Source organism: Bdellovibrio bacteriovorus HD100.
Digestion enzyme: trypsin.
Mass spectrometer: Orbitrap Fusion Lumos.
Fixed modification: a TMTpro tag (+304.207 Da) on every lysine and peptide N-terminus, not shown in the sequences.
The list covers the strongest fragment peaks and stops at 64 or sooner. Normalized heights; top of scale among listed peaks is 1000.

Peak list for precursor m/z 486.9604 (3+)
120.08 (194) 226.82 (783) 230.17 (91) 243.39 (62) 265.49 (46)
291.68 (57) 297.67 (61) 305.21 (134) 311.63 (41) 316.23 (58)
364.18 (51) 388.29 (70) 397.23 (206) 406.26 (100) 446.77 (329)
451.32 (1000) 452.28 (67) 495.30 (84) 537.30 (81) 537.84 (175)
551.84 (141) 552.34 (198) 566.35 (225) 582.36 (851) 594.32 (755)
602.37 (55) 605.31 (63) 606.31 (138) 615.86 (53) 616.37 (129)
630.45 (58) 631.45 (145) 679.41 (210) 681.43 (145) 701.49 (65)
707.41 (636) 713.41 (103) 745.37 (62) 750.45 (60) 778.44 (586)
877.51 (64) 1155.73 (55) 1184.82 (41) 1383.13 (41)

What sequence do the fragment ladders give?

The neutral mass is 1457.859 Da for the 3+ precursor at m/z 486.9604.

y ions in order from the C-terminus, measured from water plus a proton (19.018):
y1 451.32: +432.30 = K(+304.21)
y2 582.36: +131.04 = M
y3 681.43: +99.07 = V
MH+ minus the last y ion: 777.44 = a gap, left open

b series, N-terminal end first, starting from the mass of a proton (1.007):
b1 406.26: +405.25 = T with the terminal +304.21
b2 537.30: +131.04 = M
b3 594.32: +57.02 = G
b4 707.41: +113.09 = L/I
b5 778.44: +71.03 = A
b6 877.51: +99.07 = V
End of the b ladder to MH+ - H2O: 563.35 = a gap that may be K(+304.21) + M (this step gives no order)

Calculated mass 1457.860 Da; matched peptide TMGLAVMK. The masses do not tell L from I, so that choice is not read from the ladders.

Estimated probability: 99%
Fragment matches:
291.68 → y2^2+
305.21 → whole tag
406.26 → b1
451.32 → y1
537.30 → b2
582.36 → y2
594.32 → b3
679.41 → a4
681.43 → y3
707.41 → b4
750.45 → a5
778.44 → b5
877.51 → b6